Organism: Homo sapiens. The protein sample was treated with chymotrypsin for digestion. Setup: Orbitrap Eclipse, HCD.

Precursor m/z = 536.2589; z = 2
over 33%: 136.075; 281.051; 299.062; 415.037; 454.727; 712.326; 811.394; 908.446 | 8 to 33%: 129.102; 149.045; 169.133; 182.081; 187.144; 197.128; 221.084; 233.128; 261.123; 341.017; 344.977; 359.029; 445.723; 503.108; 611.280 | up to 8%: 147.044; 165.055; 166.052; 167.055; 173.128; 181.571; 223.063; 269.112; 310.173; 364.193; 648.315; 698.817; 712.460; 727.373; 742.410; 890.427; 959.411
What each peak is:
m/z 454.727: y8++
m/z 811.394: y7
m/z 712.326: y6
m/z 908.446: y8
m/z 136.075: Y immonium
m/z 169.133: internal PV-CO
m/z 233.128: a2
m/z 182.081: y1
m/z 445.723: b8++
m/z 261.123: b2
m/z 197.128: internal PV
m/z 611.280: y5
m/z 269.112: y2
Top candidate: YPVTREGSY
How sure: secure
Modifications: none; Monoisotopic mass: 1070.5033 Da; Explained intensity: 53%; Source protein: Epithelial membrane protein 2 (EMP2, P54851); Position in protein: 131-139; Taxon: Homo sapiens; Measured neutral mass: 1070.503 Da; Stretches of unproven order: R5-G7